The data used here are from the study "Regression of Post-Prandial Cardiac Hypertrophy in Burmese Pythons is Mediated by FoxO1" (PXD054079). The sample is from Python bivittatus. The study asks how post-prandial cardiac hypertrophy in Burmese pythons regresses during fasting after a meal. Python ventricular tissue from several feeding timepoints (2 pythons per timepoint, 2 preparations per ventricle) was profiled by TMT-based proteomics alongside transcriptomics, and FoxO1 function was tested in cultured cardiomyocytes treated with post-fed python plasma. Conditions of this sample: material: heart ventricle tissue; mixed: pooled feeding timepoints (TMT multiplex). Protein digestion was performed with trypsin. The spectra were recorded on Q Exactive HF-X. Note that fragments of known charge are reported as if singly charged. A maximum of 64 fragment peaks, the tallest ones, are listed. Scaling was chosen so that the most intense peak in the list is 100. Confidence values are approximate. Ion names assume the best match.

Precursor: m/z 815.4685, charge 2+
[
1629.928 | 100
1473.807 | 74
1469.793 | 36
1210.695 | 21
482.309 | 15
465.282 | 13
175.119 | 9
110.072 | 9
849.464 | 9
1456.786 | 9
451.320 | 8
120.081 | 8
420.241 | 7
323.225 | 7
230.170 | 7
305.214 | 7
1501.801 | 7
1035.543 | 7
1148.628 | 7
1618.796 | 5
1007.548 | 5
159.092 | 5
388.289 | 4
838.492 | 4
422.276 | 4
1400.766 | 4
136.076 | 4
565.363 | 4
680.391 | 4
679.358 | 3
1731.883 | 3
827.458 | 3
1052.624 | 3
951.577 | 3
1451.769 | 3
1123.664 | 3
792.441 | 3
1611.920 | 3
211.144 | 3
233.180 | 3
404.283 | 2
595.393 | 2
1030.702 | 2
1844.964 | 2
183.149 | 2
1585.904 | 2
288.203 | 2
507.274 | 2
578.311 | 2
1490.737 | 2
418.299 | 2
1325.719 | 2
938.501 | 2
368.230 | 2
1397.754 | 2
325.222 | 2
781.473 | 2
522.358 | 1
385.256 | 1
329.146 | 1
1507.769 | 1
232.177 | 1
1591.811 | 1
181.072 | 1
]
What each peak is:
- 175.119: y1 +R
- 288.203: y2 +L
- 385.256: y3 +P
- 482.309: y4 +P
- 595.393: y5 +L
- 781.473: y6 +W
- 838.492: y7 +G
- 951.577: y8 +L
- 1052.624: y9 +T
- 1123.664: y10 +A
- 1210.695: y11 +S
- 420.241: b1 +[+304.2071]-N[+0.9840]
- 507.274: b2 +S
- 578.311: b3 +A
- 679.358: b4 +T
- 792.441: b5 +L
- 849.464: b6 +G
- 1035.543: b7 +W
- 1148.628: b8 +L
- 368.230: y3-NH3
- 465.282: y4-NH3
- 1007.548: a7
- 1629.928: p
- 159.092: immonium W
- 305.214: cleaved tag
Leading candidate: [+304.2071]-N[+0.9840]SATLGWLPPLR
Match confidence: 0.99
Alternative assignments: none close
Modifications: a TMTpro tag on the N-terminus and deamidation on N1; Molecular formula: C69[13C]7H121N17[15N]2O20; Calculated mass: 1628.9211 Da; Error: +0.8 ppm; Bond coverage: 11 of 11; Protein: Titin (TTN, A0A9F5I8Y1); Residues: 18106-18117; Residues whose order the peaks leave open: none